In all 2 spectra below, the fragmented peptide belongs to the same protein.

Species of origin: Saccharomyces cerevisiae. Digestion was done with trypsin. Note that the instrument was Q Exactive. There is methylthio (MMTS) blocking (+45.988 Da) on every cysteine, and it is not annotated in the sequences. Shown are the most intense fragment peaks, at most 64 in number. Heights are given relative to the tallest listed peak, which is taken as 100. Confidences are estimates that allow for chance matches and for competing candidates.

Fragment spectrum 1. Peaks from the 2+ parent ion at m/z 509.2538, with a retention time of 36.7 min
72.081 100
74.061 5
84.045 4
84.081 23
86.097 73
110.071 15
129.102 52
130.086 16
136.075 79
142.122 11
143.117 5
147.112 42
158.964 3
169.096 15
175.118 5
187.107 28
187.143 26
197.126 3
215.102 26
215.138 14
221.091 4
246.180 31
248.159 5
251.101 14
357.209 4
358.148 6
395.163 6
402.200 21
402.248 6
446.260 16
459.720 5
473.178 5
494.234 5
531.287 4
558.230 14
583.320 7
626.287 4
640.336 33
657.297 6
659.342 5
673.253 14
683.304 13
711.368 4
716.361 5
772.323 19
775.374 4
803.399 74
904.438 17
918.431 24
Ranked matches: {"VDYGHAEVK": "99%"}
Identified fragments: 72.081 [Imm-V] | 84.045 [Imm-E-H2O] | 84.081 [Imm-K-NH3] | 110.071 [Imm-H] | 129.102 [y1-H2O] | 130.086 [y1-NH3] | 136.075 [Imm-Y] | 147.112 [y1] | 187.107 [a2] | 215.102 [b2] | 221.091 [YG internal] | 246.180 [y2] | 357.209 [y3-H2O] | 358.148 [YGH internal] | 395.163 [GHAE internal] | 402.200 [y7++] | 446.260 [y4] | 459.720 [y8++] | 473.178 [DYGH internal] | 583.320 [y5] | 640.336 [y6] | 772.323 [b7] | 803.399 [y7] | 918.431 [y8]

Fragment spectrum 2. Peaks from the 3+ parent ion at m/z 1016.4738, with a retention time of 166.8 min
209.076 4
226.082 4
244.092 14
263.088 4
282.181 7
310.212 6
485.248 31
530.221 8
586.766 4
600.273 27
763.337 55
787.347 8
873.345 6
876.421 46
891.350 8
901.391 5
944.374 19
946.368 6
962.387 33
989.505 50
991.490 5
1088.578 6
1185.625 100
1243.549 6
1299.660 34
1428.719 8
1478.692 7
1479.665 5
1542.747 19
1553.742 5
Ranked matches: {"EALGSM[+15.9949]GNDAPLACLNENPVLLYDYFR": "99%"}
Identified fragments: 226.082 [NE-H2O internal] | 244.092 [NE internal] | 263.088 [CL internal] | 282.181 [APL internal] | 310.212 [PVL internal] | 485.248 [y3] | 600.273 [y4] | 763.337 [y5] | 873.345 [b9-H2O] | 876.421 [y6] | 891.350 [b9] | 944.374 [b10-H2O] | 962.387 [b10] | 989.505 [y7] | 1088.578 [y8] | 1185.625 [y9] | 1243.549 [b13] | 1299.660 [y10] | 1428.719 [y11] | 1542.747 [y12]

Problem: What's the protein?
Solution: Glutamate synthase [NADH] (GLT1, Q12680).